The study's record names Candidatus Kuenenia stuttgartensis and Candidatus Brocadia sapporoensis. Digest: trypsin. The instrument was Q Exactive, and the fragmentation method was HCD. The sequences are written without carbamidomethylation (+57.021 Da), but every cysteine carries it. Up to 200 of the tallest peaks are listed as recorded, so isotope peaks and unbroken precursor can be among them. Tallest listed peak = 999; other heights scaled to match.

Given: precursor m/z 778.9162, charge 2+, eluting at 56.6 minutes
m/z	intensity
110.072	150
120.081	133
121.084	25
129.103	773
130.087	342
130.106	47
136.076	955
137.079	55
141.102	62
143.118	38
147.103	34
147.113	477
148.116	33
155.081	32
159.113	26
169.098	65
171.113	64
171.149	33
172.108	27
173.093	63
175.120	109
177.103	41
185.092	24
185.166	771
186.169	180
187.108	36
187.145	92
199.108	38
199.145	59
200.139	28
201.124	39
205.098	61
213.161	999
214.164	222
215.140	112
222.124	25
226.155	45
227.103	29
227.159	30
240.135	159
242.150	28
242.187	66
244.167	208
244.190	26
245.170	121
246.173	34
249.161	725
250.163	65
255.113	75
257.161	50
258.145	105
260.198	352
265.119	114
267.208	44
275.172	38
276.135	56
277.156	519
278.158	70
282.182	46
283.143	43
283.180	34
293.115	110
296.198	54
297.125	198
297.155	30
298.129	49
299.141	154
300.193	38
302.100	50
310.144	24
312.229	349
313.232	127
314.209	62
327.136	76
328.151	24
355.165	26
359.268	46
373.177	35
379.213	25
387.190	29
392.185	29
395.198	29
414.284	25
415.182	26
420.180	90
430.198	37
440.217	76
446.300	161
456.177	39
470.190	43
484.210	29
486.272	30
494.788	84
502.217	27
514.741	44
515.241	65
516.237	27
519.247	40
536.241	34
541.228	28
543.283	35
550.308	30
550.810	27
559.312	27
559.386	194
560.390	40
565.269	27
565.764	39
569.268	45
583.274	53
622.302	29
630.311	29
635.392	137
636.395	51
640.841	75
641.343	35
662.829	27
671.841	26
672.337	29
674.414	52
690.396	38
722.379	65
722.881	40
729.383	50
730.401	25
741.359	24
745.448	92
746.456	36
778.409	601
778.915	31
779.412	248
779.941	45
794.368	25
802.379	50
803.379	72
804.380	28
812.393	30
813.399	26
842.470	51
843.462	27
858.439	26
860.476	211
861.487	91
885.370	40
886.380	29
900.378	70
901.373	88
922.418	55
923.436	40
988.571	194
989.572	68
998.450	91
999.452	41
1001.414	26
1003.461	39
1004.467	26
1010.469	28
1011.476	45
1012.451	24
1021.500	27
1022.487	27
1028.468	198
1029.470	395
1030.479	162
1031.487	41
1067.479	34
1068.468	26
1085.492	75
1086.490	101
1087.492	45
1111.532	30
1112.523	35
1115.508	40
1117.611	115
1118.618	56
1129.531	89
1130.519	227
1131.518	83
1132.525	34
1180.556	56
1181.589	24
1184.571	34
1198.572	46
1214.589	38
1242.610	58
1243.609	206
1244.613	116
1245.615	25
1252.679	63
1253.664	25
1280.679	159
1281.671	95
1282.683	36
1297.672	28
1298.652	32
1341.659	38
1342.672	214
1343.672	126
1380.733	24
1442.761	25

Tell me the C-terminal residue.
Residue: lysine (K).

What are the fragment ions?
147.113 [y1]; 260.198 [y2]; 359.268 [y3]; 446.300 [y4]; 559.386 [y5]; 674.414 [y6]; 745.448 [y7]; 860.476 [y8]; 988.571 [y9]; 494.788 [y9++]; 1117.611 [y10]; 559.312 [y10++]; 1280.679 [y11]; 640.841 [y11++]; 722.379 [y12++]; 277.156 [b2]; 440.217 [b3]; 569.268 [b4]; 812.393 [b6]; 998.450 [b8]; 1111.532 [b9]; 1198.572 [b10]; 129.103 [y1-H2O]; 130.087 [y1-NH3]; 242.187 [y2-H2O]; 842.470 [y8-H2O]; 843.462 [y8-NH3]; 486.272 [y9-NH3++]; 550.308 [y10-H2O++]; 794.368 [b6-H2O]; 1180.556 [b10-H2O]; 249.161 [a2]; 778.915 [precursor++]; 282.182 [int ISV-H2O]; 300.193 [int ISV]; 302.100 [int DAD]; 387.190 [int ADIS]; 415.182 [int DADI]; 430.198 [int KDAD]; 456.177 [int YYE]; 536.241 [int YEKD]; 136.076 [imm. Y]; 130.106 [y1-H2O M+1]; 137.079 [imm. Y M+1]; 148.116 [y1 M+1]; 250.163 [a2 M+1]; 278.158 [b2 M+1]; 550.810 [y10-H2O++ M+1]; 560.390 [y5 M+1]; 641.343 [y11++ M+1]; 722.881 [y12++ M+1]; 746.456 [y7 M+1]; 813.399 [b6 M+1]; 861.487 [y8 M+1]; 989.572 [y9 M+1]; 999.452 [b8 M+1]; 1118.618 [y10 M+1]

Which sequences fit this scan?
IYYEKDADISVLK
Probability correct: 99%

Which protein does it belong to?
Ketol-acid reductoisomerase (NADP(+)) (ilvC, Q1PW68, Kuenenia stuttgartiensis), residues 4 to 16.

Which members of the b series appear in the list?
b2, b3, b4, b6, b8, b9 and b10.

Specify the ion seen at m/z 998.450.
The signal at m/z 998.450 is annotated b8: the first 8 residues (IYYEKDAD), charge 1+.